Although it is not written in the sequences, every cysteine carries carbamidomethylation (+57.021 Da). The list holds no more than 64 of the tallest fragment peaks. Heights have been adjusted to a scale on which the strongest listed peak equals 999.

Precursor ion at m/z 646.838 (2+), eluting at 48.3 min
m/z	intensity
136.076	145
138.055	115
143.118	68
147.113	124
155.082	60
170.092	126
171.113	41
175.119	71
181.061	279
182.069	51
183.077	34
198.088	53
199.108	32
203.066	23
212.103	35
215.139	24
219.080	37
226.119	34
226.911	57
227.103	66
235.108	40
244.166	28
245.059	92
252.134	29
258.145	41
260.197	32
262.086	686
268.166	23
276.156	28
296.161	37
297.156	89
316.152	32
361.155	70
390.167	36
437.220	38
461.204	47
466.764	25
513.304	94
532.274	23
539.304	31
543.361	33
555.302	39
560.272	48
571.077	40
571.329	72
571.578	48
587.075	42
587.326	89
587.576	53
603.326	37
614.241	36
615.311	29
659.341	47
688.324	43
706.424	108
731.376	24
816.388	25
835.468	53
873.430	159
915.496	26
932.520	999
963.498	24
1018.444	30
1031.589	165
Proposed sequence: NM(+15.99)VPQ(+0.98)YAVVVR [secure]
Backbone bonds with an ion: 6 of 10; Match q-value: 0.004; Protein: Sodium/potassium-transporting ATPase subunit alpha (A4LAB2); Residues: 168-178; Measured neutral mass: 1291.661 Da
Identified fragments:
136.076	145	Y immonium
138.055	115	none
143.118	68	internal AV-CO
147.113	124	none
155.082	60	none
170.092	126	none
171.113	41	internal AV
175.119	71	y1+
181.061	279	none
182.069	51	none
183.077	34	none
198.088	53	b2-CH4SO+
199.108	32	internal PQ(+0.98)-CO
203.066	23	none
212.103	35	none
215.139	24	none
219.080	37	none
226.119	34	none
226.911	57	none
227.103	66	internal PQ(+0.98)
235.108	40	internal YA
244.166	28	none
245.059	92	b2-NH3+
252.134	29	none
258.145	41	none
260.197	32	none
262.086	686	b2+
268.166	23	none
276.156	28	none
296.161	37	none
297.156	89	b3-CH4SO+
316.152	32	none
361.155	70	b3+
390.167	36	internal PQ(+0.98)Y
437.220	38	none
461.204	47	internal PQ(+0.98)YA
466.764	25	y8++
513.304	94	none
532.274	23	none
539.304	31	none
543.361	33	y5+
555.302	39	none
560.272	48	internal PQ(+0.98)YAV
571.077	40	none
571.329	72	none
571.578	48	none
587.075	42	none
587.326	89	none
587.576	53	none
603.326	37	none
614.241	36	none
615.311	29	none
659.341	47	internal PQ(+0.98)YAVV
688.324	43	none
706.424	108	y6+
731.376	24	none
816.388	25	none
835.468	53	y7+
873.430	159	none
915.496	26	y8-NH3+
932.520	999	y8+
963.498	24	none
1018.444	30	none
1031.589	165	y9+

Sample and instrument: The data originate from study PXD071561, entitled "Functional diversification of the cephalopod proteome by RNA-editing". The biological material was derived from Doryteuthis pealeii. For digestion, trypsin was used. The mass spectrometer used was Orbitrap Exploris 480, with HCD as the fragmentation method.